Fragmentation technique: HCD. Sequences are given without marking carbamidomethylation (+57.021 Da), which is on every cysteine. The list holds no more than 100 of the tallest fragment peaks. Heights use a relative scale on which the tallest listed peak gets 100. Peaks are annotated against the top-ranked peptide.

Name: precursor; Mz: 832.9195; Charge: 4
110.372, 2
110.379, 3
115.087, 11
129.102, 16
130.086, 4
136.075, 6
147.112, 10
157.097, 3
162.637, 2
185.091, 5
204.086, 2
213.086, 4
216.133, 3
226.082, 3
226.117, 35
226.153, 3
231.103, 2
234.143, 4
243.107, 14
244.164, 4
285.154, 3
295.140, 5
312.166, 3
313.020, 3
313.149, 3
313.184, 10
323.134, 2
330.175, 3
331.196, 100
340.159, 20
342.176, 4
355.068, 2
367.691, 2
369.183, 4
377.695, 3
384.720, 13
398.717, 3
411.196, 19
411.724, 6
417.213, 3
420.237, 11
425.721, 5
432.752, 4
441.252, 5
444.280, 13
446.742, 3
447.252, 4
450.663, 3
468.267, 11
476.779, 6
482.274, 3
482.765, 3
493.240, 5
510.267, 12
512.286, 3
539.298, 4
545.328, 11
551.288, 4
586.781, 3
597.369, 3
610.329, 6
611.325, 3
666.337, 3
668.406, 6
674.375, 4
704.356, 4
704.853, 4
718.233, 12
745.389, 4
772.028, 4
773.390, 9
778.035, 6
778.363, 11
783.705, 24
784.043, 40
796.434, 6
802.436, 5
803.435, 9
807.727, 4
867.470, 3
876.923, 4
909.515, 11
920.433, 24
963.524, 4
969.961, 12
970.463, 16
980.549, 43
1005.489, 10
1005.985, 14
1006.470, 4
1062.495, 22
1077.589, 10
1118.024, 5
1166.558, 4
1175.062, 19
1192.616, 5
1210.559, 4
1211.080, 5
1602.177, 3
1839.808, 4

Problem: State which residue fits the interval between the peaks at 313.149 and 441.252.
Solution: It works out to 128.103, which fits lysine (K) (residue mass 128.095).

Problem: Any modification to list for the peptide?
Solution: No modifications to list.

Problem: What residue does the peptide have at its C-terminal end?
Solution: K, lysine.

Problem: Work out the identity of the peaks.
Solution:
- y(1)-18, 129.10
- y(1)-17, 130.09
- y(1), 147.11
- a(2), 157.10
- b(2), 185.09
- y(2)-18, 216.13
- internal PQ, 226.12
- y(2), 234.14
- internal QN, 243.11
- b(5)^2, 285.15
- b(3)-18, 295.14
- b(3), 313.15
- y(3)-18, 313.18
- y(3), 331.20
- internal PQN, 340.16
- b(6)^2, 342.18
- b(7)^2, 398.72
- internal APQN, 411.20
- b(4), 441.25
- y(4), 444.28
- b(8)-17^2, 446.74
- b(9)-17^2, 482.27
- internal PQNAV, 510.27
- b(10)^2, 539.30
- y(5), 545.33
- b(5)-18, 551.29
- y(6), 674.38
- y(12)^2, 704.36
- y(12)^2 13C, 704.85
- y(21)^3, 783.71
- y(21)^3 13C, 784.04
- b(7), 796.43
- y(7), 802.44
- y(15)^2, 876.92
- b(8), 909.52
- y(16)^2, 920.43
- b(9)-17, 963.52
- y(17)^2, 969.96
- y(17)^2 13C, 970.46
- b(9), 980.55
- y(18)^2, 1005.49
- y(18)^2 13C, 1005.99
- y(19)^2, 1062.50
- b(10), 1077.59
- b(21)-17^2, 1118.02
- y(21)-17^2, 1166.56
- y(21)^2, 1175.06
- y(10), 1192.62
- y(22)^2, 1210.56

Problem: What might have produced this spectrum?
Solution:
  PSQKQNLLAPQNAVSSEETNDFKQETLPSK - 0.99